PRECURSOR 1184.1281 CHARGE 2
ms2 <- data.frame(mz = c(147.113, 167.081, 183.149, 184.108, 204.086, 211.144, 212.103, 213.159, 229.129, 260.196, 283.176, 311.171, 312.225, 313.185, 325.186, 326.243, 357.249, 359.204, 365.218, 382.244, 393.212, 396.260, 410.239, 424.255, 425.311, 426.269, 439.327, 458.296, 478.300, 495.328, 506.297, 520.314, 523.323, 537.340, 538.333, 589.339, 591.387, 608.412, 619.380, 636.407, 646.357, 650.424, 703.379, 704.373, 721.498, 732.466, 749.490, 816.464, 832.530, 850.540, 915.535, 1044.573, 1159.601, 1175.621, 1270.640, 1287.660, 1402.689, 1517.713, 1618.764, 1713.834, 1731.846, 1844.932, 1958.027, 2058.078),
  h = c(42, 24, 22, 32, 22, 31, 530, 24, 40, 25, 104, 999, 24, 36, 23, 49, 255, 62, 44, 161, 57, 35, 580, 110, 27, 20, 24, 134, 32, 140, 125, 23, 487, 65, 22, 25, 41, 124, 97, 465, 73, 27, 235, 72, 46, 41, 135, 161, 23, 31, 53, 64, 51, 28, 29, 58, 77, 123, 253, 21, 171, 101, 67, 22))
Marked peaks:
m/z 147.113: y1 +K
m/z 260.196: y2 +L
m/z 357.249: y3 +P
m/z 458.296: y4 +T
m/z 589.339: y5 +M
m/z 646.357: y6 +G
m/z 703.379: y7 +G
m/z 816.464: y8 +L
m/z 915.535: y9 +V
m/z 1044.573: y10 +E
m/z 1159.601: y11 +D
m/z 1287.660: y12 +Q
m/z 1402.689: y13 +D
m/z 1517.713: y14 +D
m/z 1618.764: y15 +T
m/z 1731.846: y16 +L
m/z 1844.932: y17 +L
m/z 1958.027: y18 +L
m/z 212.103: b2 +PN
m/z 311.171: b3 +V
m/z 410.239: b4 +V
m/z 523.323: b5 +L
m/z 636.407: b6 +L
m/z 749.490: b7 +L
m/z 850.540: b8 +T
m/z 1270.640: y12-NH3
m/z 1713.834: y16-H2O
m/z 393.212: b4-NH3
m/z 506.297: b5-NH3
m/z 619.380: b6-NH3
m/z 732.466: b7-NH3
m/z 832.530: b8-H2O
m/z 184.108: a2
m/z 283.176: a3
m/z 382.244: a4
m/z 495.328: a5
m/z 608.412: a6
m/z 721.498: a7
m/z 1175.621: precursor-NH3^2
m/z 183.149: internal-PL-CO
m/z 211.144: internal-PL
m/z 213.159: internal-VL
m/z 313.185: internal-NVV
m/z 326.243: internal-VLL
m/z 425.311: internal-VVLL
m/z 426.269: internal-NVVL
m/z 439.327: internal-VLLL
Top candidate: PNVVLLLTDDQDEVLGGMTPLK - 98%
Modifications: none | Elemental formula: C104H175N25O35S | Calculated monoisotopic mass: 2366.2403 Da | Explained intensity: 90% | From protein: N-acetylglucosamine-6-sulfatase (GNS, P15586) | Organism: Homo sapiens | Precursor neutral mass: 2366.242 Da | Stretches of unproven order: P1-N2

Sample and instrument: Sample species: Homo sapiens. Proteolysis: trypsin. Precursors were fragmented using HCD.